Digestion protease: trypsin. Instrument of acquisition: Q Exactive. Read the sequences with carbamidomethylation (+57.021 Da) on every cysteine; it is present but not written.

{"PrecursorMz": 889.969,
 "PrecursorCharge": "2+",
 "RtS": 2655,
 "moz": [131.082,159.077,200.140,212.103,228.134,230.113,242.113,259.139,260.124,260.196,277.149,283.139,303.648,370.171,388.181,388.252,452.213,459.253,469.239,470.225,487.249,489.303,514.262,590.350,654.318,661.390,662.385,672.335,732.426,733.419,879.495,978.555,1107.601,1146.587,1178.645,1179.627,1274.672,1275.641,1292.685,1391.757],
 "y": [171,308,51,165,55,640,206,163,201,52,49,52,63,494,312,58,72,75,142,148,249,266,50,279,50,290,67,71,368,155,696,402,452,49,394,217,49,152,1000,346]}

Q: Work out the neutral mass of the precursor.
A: Using (m/z − 1.00728) × 2, the mass is 1777.923 Da.

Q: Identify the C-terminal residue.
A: K (lysine).

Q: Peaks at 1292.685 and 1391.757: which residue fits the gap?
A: Between the peaks lies a gap of 99.072, matching valine (V), for which the residue mass is 99.068.

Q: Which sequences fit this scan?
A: SATQVNAEVFAATTQLK 0.99

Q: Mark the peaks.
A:
| m/z | ion |
|---|---|
| 1292.685 | y12 |
| 879.495 | y8 |
| 230.113 | TQ internal |
| 370.171 | b4-H2O |
| 1107.601 | y10 |
| 978.555 | y9 |
| 1178.645 | y11 |
| 732.426 | y7 |
| 1391.757 | y13 |
| 388.181 | b4 |
| 159.077 | b2 |
| 661.390 | y6 |
| 590.350 | y5 |
| 489.303 | y4 |
| 487.249 | b5 |
| 242.113 | b3-H2O |
| 260.124 | b3 |
| 131.082 | a2 |
| 212.103 | TQ-H2O internal |
| 1275.641 | y12-NH3 |
| 470.225 | b5-NH3 |
| 469.239 | b5-H2O |
| 459.253 | a5 |
| 672.335 | b7 |
| 388.252 | y3 |
| 228.134 | QV internal |
| 260.196 | y2 |
| 200.140 | QV-CO internal |
| 654.318 | b7-H2O |
| 1274.672 | y12-H2O |

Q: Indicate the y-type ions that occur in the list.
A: y2, y3, y4, y5, y6, y7, y8, y9, y10, y11, y12 and y13.